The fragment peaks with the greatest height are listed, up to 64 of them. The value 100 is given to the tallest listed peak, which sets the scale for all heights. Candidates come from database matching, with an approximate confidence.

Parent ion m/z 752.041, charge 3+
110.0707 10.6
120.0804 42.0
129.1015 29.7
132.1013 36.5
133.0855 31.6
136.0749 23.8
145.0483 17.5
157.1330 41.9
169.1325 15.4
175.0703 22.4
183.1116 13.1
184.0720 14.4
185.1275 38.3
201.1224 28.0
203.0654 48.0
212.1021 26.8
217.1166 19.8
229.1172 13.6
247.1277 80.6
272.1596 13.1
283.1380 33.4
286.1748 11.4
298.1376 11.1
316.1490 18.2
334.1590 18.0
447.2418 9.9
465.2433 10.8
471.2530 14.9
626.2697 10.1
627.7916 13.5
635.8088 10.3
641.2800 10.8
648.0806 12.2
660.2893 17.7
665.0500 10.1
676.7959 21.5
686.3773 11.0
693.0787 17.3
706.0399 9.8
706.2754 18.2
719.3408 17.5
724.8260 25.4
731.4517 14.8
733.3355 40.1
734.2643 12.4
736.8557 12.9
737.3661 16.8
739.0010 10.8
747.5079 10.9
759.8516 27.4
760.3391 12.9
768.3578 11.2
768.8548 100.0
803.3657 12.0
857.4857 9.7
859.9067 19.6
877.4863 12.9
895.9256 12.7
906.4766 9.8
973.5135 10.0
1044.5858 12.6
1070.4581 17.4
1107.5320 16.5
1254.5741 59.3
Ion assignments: 132.1013 is y1+, 247.1277 is y2+, 334.1590 is y3+, 447.2418 is y4+, 185.1275 is b2+, 286.1748 is b3+, 471.2530 is b5+, 877.4863 is b9+, 1107.5320 is b11+, 1254.5741 is b12+, 627.7916 is b12++, 733.3355 is b14++, 768.8548 is b15++, 229.1172 is y2-H2O+, 316.1490 is y3-H2O+, 724.8260 is b14-NH3++, 759.8516 is b15-H2O++, 760.3391 is b15-NH3++, 859.9067 is b17-H2O++, 895.9256 is b18-NH3++, 157.1330 is a2+, 175.0703 is int(SD-CO), 183.1116 is int(LS-H2O), 201.1224 is int(LS), 203.0654 is int(SD), 212.1021 is int(PN), 272.1596 is int(ALS), 283.1380 is int(PNA), 110.0707 is imm. H
Candidates, best first:
1. ALTNAVAHVDDM[+15.9949]PNALSALSDL | very high, 99%
Chemical formula: C95H156N26O35S
Calculated mass: 2253.0947 Da
Explained intensity: 60%
Bonds covered: 12 of 21
Protein match: Hemoglobin subunit alpha (HBA1, P69905)
Position in protein: 66-87

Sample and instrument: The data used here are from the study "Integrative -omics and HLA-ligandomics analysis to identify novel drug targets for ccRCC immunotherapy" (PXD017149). The sample was obtained from Homo sapiens. Conditions of this sample: material: tumor tissue; clinical group: clear cell renal cell carcinoma; extract: HLA class II peptides (Tü39 and L243 immunoprecipitation). No protease was added before measurement. Instrument: LTQ Orbitrap (fragmentation by HCD).